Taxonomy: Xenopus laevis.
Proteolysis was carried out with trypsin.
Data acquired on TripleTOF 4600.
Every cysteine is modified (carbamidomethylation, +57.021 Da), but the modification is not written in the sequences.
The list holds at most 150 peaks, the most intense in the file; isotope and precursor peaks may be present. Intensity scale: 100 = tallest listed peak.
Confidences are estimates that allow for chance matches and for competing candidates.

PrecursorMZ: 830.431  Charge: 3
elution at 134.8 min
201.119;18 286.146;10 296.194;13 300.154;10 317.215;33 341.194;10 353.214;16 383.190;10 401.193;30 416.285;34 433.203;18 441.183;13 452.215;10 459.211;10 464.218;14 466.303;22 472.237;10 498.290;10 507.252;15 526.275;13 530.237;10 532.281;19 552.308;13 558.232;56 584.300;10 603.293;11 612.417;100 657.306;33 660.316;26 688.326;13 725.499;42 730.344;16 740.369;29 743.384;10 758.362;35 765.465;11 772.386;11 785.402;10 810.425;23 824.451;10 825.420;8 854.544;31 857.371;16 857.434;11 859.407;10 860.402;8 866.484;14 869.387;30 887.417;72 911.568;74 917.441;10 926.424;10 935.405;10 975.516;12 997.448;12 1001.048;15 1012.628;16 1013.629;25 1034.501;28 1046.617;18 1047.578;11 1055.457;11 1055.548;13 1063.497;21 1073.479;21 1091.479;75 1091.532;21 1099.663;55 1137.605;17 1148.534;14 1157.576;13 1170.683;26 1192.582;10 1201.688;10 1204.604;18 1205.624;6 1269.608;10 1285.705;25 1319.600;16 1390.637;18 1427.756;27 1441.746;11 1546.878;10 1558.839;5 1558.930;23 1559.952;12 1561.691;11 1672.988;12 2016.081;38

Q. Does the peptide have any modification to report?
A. No, none.

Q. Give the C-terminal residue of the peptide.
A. Residue: lysine (K).

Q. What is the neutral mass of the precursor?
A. (m/z − 1.00728) × 3 = 2488.271 Da.

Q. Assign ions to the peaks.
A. y(3) = 317.215; y(4) = 416.285; internal EVTE = 459.211; internal PVVGI = 466.303; y(10)-NH3^2 = 498.290; a(5) = 530.237; b(5) = 558.232; y(6) = 612.417; b(6) = 657.306; b(12)^2 = 660.316; y(7) = 725.499; b(14)-H2O^2 = 730.344; b(7) = 758.362; y(8) = 854.544; y(17)^2 = 866.484; b(8)-H2O = 869.387; y(9) = 911.568; y(10) = 1012.628; a(10) = 1063.497; b(10)-H2O = 1073.479; b(10) = 1091.479; y(11) = 1099.663; y(12) = 1170.683; y(13) = 1285.705; b(12) = 1319.600; b(13) = 1390.637

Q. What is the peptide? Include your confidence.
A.
  SFGHEVTEFGLDASTGELPVVGIK, 99%

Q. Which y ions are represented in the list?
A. y3, y4, y6, y7, y8, y9, y10, y11, y12, y13 and y17.